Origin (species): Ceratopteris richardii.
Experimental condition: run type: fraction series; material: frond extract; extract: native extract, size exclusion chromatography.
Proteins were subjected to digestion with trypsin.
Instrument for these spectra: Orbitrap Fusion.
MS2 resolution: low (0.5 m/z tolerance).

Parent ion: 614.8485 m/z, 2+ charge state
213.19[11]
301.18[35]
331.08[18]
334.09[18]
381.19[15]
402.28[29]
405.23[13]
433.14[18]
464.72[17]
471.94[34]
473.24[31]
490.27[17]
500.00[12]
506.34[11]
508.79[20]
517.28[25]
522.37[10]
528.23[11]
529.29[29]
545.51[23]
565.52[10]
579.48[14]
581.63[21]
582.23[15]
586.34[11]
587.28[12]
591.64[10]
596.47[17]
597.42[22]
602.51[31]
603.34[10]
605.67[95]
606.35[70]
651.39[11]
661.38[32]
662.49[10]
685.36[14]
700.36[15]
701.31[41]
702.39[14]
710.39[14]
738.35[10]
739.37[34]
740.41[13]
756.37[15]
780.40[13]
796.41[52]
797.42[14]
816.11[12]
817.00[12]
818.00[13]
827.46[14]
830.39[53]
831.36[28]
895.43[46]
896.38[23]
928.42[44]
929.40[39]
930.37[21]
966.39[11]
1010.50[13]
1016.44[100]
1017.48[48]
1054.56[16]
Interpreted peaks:
213.19: b2
331.08: y3
381.19: b4-H2O
402.28: y4
473.24: y5
508.79: y10^2
528.23: b5
586.34: y6
605.67: p-H2O^2
701.31: y7
702.39: y7+i
738.35: b7-H2O
756.37: b7
827.46: b8
830.39: y8
831.36: y8+i
929.40: y9
930.37: y9+i
1016.44: y10
1017.48: y10+i
1054.56: b11
Candidates: {"VLSVEDIAAGVR": "99%"}
Mods: none | Molecular formula: C53H93N15O18 | Calculated mass: 1227.6823 Da | Mass error: +0.1 ppm | Intensity explained: 42% | Backbone bonds with an ion: 9 of 11 | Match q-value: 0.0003 | Source protein: FAD-binding FR-type domain-containing protein (KP509_26G038500, A0A8T2RK59) | Residues the ladder does not order: V1-L2, G10-V11